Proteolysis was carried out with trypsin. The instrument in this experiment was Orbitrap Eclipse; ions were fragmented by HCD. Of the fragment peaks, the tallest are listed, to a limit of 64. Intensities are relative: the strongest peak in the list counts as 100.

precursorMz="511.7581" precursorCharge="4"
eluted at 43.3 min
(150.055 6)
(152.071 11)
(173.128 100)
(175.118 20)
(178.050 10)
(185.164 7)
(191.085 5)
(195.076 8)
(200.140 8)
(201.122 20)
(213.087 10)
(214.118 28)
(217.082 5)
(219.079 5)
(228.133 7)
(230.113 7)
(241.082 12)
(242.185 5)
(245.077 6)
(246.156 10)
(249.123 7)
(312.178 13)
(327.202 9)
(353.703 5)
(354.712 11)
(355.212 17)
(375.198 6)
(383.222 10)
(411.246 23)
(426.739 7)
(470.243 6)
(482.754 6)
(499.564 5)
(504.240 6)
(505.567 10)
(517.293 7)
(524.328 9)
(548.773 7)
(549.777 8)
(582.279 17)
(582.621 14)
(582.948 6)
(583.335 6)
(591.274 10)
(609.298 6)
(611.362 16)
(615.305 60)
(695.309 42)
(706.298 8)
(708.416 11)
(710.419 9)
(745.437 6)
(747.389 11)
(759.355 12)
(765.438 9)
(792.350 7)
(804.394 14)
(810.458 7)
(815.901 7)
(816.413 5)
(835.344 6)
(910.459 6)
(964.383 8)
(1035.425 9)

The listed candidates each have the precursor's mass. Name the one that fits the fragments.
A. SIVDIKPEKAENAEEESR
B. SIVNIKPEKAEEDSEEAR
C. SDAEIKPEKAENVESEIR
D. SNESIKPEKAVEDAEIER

B fits best.

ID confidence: confident, 99%
Annotated peaks: {"y1": 175.118, "y2": 246.156, "y3": 375.198, "y4": 504.240, "y5": 591.274, "y6": 706.298, "y7": 835.344, "y8": 964.383, "y9": 1035.425, "y12 2+": 695.309, "y13 2+": 759.355, "y14 2+": 815.901, "y15 3+": 582.279, "y16 3+": 615.305, "b2": 201.122, "a2": 173.128, "int. KA": 200.140, "int. VN": 214.118, "int. SE": 217.082, "int. NI": 228.133, "int. IK": 242.185, "int. ED": 245.077, "int. IVN": 327.202}